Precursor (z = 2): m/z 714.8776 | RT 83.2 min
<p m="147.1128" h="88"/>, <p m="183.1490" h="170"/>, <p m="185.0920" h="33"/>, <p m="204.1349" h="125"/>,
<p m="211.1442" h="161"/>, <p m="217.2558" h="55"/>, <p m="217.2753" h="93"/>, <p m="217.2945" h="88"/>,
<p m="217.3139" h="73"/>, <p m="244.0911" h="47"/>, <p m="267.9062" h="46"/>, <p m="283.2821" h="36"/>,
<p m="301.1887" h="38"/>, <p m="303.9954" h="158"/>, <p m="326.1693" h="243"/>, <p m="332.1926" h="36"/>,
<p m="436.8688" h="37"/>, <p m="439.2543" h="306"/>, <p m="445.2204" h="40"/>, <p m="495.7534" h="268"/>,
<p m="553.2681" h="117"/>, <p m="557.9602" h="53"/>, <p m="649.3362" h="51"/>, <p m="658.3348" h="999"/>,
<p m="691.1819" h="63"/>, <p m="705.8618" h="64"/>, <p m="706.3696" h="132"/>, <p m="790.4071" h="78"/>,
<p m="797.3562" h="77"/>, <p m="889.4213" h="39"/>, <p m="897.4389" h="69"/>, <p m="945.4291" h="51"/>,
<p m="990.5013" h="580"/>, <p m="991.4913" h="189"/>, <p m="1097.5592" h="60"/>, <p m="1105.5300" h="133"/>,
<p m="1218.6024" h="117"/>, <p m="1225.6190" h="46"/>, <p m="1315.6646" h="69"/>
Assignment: IPLDPFREEQGK (very strong, 99%)
Modified residues: none
Precursor error: -0.2 ppm
Explained intensity: 72%
Order taken from the database: P5-E9
Peaks accounted for:
<p m="147.1128" h="88"/> y1, <p m="183.1490" h="170"/> a2, <p m="185.0920" h="33"/> ?, <p m="204.1349" h="125"/> y2,
<p m="211.1442" h="161"/> b2, <p m="217.2558" h="55"/> ?, <p m="217.2753" h="93"/> ?, <p m="217.2945" h="88"/> ?,
<p m="217.3139" h="73"/> ?, <p m="244.0911" h="47"/> ?, <p m="267.9062" h="46"/> ?, <p m="283.2821" h="36"/> ?,
<p m="301.1887" h="38"/> ?, <p m="303.9954" h="158"/> ?, <p m="326.1693" h="243"/> internal PLD, <p m="332.1926" h="36"/> y3,
<p m="436.8688" h="37"/> ?, <p m="439.2543" h="306"/> b4, <p m="445.2204" h="40"/> ?, <p m="495.7534" h="268"/> y8²⁺,
<p m="553.2681" h="117"/> y9²⁺, <p m="557.9602" h="53"/> ?, <p m="649.3362" h="51"/> y11-H2O²⁺, <p m="658.3348" h="999"/> y11²⁺,
<p m="691.1819" h="63"/> ?, <p m="705.8618" h="64"/> ?, <p m="706.3696" h="132"/> parent-NH3²⁺, <p m="790.4071" h="78"/> ?,
<p m="797.3562" h="77"/> ?, <p m="889.4213" h="39"/> ?, <p m="897.4389" h="69"/> ?, <p m="945.4291" h="51"/> ?,
<p m="990.5013" h="580"/> y8, <p m="991.4913" h="189"/> ?, <p m="1097.5592" h="60"/> b9, <p m="1105.5300" h="133"/> y9,
<p m="1218.6024" h="117"/> y10, <p m="1225.6190" h="46"/> b10, <p m="1315.6646" h="69"/> y11

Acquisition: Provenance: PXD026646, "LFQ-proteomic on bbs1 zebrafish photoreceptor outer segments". Origin (species): Danio rerio. Sample details: material: photoreceptor outer segments (retina); genotype: bbs1 knockout; time: adult, 5 months; extract: sucrose gradient enriched outer segments. Peptides were generated by digestion with trypsin. Tandem mass spectra were obtained on Q Exactive HF by means of HCD fragmentation.